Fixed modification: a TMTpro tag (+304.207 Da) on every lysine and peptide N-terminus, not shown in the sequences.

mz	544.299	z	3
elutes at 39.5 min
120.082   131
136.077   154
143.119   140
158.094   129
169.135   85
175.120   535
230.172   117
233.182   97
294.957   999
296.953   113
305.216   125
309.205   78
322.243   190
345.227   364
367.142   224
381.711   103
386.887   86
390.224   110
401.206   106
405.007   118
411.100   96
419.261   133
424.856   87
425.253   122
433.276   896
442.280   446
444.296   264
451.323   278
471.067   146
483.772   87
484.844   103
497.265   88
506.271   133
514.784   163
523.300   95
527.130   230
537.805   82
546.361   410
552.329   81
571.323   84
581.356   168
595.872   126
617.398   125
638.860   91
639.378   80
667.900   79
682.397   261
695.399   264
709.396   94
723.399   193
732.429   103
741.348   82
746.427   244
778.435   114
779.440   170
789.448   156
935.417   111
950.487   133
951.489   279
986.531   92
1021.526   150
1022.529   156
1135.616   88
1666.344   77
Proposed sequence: QIAGDM[Oxidation]GGHVGIR (confident, 99%)
Formula: C62[13C]7H116N20[15N]2O21S; Matched intensity: 36%; Bonds covered: 9 of 12; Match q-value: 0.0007; Protein: Transmembrane protein 132A (Tmem132a, Q922P8); Taxon: Mus musculus; Precursor neutral mass: 1629.875 Da
Labelled peaks: [(175.120, "y1"), (345.227, "y3"), (444.296, "y4"), (581.356, "y5"), (695.399, "y7"), (433.276, "b1"), (546.361, "b2"), (617.398, "b3"), (789.448, "b5"), (158.094, "y1-17"), (778.435, "y8-64"), (950.487, "y10-64"), (1021.526, "y11-64"), (986.531, "b8-64"), (305.216, "whole tag"), (1022.529, "y11-64 iso1")]

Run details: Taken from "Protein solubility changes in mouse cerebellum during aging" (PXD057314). Source organism: Mus musculus. Digest: trypsin. Fragment spectra were generated by HCD and measured on Orbitrap Exploris 480.